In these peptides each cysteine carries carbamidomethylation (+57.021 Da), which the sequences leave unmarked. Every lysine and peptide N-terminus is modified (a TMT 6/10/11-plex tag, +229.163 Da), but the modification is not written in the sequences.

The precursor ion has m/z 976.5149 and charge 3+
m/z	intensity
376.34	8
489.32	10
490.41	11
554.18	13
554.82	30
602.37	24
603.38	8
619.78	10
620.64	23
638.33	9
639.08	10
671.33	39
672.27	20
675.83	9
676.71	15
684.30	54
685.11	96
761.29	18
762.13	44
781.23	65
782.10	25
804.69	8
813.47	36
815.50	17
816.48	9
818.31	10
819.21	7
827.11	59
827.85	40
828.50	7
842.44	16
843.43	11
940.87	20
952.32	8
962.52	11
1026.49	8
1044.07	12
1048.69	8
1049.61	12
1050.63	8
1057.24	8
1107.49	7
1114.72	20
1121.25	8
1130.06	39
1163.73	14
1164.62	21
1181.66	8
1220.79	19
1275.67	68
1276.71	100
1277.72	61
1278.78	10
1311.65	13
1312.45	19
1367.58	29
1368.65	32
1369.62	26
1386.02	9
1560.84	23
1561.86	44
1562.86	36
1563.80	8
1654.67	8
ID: NIVDGNHQMEPGMPESFNVLLK
Conf.: 0.99
Monoisotopic mass: 2926.5087 Da
Error: +4.8 ppm
Share of listed intensity explained: 45%
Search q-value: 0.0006
From protein: DNA-directed RNA polymerase subunit beta (rpoB, P0A8V4)
Protein's organism: Escherichia coli
Observed mass: 2926.523 Da
Residues whose order the peaks leave open: N1-D4, G5-N6, P11-G12, P14-E15, N18-V19
Assigned peaks:
376.34	8	y1
489.32	10	y2
490.41	11	b7++
554.18	13	b8++
554.82	30	?
602.37	24	y3
603.38	8	y3 isotope
619.78	10	b9++
620.64	23	?
638.33	9	y9++
639.08	10	?
671.33	39	b4
672.27	20	b4 isotope
675.83	9	?
676.71	15	?
684.30	54	b10++
685.11	96	?
761.29	18	b12++
762.13	44	?
781.23	65	y12++
782.10	25	?
804.69	8	?
813.47	36	?
815.50	17	y5
816.48	9	y5 isotope
818.31	10	?
819.21	7	?
827.11	59	b13++
827.85	40	?
828.50	7	?
842.44	16	b6
843.43	11	?
940.87	20	?
952.32	8	?
962.52	11	y6
1026.49	8	?
1044.07	12	?
1048.69	8	?
1049.61	12	y7
1050.63	8	y7 isotope
1057.24	8	b17++
1107.49	7	b8
1114.72	20	?
1121.25	8	?
1130.06	39	?
1163.73	14	b19++
1164.62	21	?
1181.66	8	?
1220.79	19	?
1275.67	68	y9
1276.71	100	b21++
1277.72	61	?
1278.78	10	?
1311.65	13	?
1312.45	19	?
1367.58	29	b10
1368.65	32	?
1369.62	26	?
1386.02	9	?
1560.84	23	y12
1561.86	44	?
1562.86	36	?
1563.80	8	?
1654.67	8	?

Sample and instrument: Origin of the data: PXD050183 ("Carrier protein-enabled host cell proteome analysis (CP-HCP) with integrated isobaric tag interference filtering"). Sample organism: Escherichia coli. Recorded for this sample: strain: DH5-alpha; material: cell lysate digest; medium: LB broth. The digest was prepared with trypsin. Instrument = Orbitrap Fusion; fragmentation = CID. Fragments were measured at unit resolution, so match them within 0.5 m/z.